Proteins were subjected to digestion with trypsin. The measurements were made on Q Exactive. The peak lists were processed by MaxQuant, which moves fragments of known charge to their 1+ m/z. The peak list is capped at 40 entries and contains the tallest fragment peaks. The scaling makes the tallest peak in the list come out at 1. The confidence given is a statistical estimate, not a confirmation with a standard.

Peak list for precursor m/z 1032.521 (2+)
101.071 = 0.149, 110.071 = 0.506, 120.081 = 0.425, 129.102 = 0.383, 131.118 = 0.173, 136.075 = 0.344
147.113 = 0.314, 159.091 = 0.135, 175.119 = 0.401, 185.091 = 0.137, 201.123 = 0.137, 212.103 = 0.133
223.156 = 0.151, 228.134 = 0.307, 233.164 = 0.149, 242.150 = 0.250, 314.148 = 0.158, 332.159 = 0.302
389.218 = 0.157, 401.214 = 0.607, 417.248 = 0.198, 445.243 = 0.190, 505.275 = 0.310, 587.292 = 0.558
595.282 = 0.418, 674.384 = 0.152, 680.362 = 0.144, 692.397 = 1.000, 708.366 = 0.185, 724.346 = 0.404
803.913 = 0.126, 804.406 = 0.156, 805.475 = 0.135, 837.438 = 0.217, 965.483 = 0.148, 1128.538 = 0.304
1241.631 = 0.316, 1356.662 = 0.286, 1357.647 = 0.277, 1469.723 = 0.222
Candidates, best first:
1. LQTDHIDIYQLHWPER (confidence 99%)
PTMs: none
Calculated monoisotopic mass: 2063.0225 Da
Matched intensity: 48%
Bond coverage: 12 of 15
Measured neutral mass: 2063.027 Da
Explained peaks:
101.071 = 0.149 imm Q, 110.071 = 0.506 imm H, 120.081 = 0.425 ?, 129.102 = 0.383 ?, 131.118 = 0.173 ?, 136.075 = 0.344 imm Y
147.113 = 0.314 ?, 159.091 = 0.135 imm W, 175.119 = 0.401 y(1), 185.091 = 0.137 ?, 201.123 = 0.137 ?, 212.103 = 0.133 ?
223.156 = 0.151 ?, 228.134 = 0.307 ?, 233.164 = 0.149 ?, 242.150 = 0.250 b(2), 314.148 = 0.158 ?, 332.159 = 0.302 ?
389.218 = 0.157 ?, 401.214 = 0.607 y(3), 417.248 = 0.198 ?, 445.243 = 0.190 ?, 505.275 = 0.310 ?, 587.292 = 0.558 y(4)
595.282 = 0.418 b(5), 674.384 = 0.152 ?, 680.362 = 0.144 ?, 692.397 = 1.000 ?, 708.366 = 0.185 b(6), 724.346 = 0.404 y(5)
803.913 = 0.126 y(12) 2+, 804.406 = 0.156 ?, 805.475 = 0.135 ?, 837.438 = 0.217 y(6), 965.483 = 0.148 y(7), 1128.538 = 0.304 y(8)
1241.631 = 0.316 y(9), 1356.662 = 0.286 y(10), 1357.647 = 0.277 ?, 1469.723 = 0.222 ?